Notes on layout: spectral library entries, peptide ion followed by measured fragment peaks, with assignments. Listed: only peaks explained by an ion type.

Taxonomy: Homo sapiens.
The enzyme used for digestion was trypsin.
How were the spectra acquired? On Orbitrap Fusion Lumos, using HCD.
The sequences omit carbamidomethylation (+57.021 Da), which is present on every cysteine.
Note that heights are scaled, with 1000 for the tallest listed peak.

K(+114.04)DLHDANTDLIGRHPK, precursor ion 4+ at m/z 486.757
226.155 [245] (y2-H2O)
244.165 [999] (y2)
410.763 [444] (y7++)
491.922 [529] (y13+++)
509.789 [171] (y9-H2O++)
529.616 [361] (y14+++)
529.952 [424] (y14+++ M+1)
567.960 [340] (y15+++)
575.821 [364] (y10++)
594.347 [923] (y5)
668.853 [1000] (y12++)
707.429 [389] (y6)
737.372 [289] (y13++)
851.424 [205] (y15++)
P(correct): 99%